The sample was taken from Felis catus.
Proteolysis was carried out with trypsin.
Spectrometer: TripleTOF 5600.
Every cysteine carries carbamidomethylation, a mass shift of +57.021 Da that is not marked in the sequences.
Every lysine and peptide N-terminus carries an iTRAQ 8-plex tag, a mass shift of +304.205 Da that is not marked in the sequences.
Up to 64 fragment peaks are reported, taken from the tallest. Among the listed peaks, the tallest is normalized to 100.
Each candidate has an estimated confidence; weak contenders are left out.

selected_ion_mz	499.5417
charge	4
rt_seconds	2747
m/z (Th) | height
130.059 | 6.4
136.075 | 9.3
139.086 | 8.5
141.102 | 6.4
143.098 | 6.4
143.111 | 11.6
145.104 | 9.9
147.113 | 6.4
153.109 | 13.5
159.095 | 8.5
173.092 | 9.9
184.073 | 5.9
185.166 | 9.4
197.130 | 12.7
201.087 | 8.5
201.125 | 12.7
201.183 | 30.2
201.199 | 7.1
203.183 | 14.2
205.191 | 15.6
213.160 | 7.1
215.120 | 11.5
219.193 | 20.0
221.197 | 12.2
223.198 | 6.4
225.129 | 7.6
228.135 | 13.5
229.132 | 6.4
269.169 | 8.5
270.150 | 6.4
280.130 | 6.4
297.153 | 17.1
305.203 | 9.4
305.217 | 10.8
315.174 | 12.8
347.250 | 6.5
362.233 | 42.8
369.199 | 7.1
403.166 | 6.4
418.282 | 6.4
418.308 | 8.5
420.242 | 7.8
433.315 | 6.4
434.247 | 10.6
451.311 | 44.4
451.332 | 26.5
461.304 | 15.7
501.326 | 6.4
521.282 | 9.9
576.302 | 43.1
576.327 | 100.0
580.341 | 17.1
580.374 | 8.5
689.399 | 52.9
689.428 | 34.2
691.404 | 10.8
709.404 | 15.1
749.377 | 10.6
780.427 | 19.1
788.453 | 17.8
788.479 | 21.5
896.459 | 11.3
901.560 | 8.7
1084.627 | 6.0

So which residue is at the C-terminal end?
Lysine (K).

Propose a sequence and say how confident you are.
* GVDLVLNSLAEEK 99%

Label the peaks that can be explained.
362.233 is b1, 433.315 is a2, 451.311 is y1, 461.304 is b2, 576.327 is b3, 691.404 is y3-H2O, 709.404 is y3, 780.427 is y4, 788.479 is b5, 901.560 is b6, 1084.627 is b8-H2O

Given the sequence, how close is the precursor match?
The computed m/z is 499.5450; the error is therefore -6.6 ppm.

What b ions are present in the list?
b1, b2, b3, b5 and b6.